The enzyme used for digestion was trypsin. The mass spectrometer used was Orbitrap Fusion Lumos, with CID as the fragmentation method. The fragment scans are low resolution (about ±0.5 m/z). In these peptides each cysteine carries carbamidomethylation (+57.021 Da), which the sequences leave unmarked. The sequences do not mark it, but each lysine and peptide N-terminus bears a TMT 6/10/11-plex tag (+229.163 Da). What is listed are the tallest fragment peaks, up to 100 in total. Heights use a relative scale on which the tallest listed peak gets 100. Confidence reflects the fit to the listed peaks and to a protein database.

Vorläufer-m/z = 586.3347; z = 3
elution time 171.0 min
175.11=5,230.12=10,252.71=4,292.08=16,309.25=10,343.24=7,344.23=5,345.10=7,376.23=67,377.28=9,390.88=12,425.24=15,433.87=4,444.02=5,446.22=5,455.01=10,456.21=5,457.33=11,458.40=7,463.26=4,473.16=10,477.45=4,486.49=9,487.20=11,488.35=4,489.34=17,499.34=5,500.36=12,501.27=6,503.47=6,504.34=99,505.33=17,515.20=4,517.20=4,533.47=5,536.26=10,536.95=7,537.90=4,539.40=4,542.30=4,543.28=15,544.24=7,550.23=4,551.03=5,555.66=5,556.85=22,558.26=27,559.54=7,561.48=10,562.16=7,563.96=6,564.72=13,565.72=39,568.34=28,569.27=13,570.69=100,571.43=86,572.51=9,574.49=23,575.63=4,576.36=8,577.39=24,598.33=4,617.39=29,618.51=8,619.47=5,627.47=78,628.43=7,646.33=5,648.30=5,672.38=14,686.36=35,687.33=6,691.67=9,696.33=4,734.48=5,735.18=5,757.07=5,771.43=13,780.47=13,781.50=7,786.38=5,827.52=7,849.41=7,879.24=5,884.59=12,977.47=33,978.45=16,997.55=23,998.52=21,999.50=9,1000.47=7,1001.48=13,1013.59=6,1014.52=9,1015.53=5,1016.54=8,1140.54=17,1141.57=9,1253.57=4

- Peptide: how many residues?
  It contains 10 residues.

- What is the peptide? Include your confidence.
  DELVYQYLQK
Assignment confidence: very high

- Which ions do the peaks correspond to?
  - 309.25: y3(2+)
- 345.10: b1
- 376.23: y1
- 377.28: y1+i
- 390.88: y4(2+)
- 425.24: b5(2+)
- 455.01: y5(2+)
- 487.20: y2-17
- 488.35: y2-17+i
- 489.34: b6(2+)
- 504.34: y2
- 505.33: y2+i
- 536.26: y6(2+)
- 570.69: b7(2+)
- 617.39: y3
- 618.51: y3+i
- 627.47: b8(2+)
- 686.36: b4
- 687.33: b4+i
- 691.67: b9(2+)
- 780.47: y4
- 781.50: y4+i
- 849.41: b5
- 977.47: b6
- 978.45: b6+i
- 1140.54: b7
- 1141.57: b7+i
- 1253.57: b8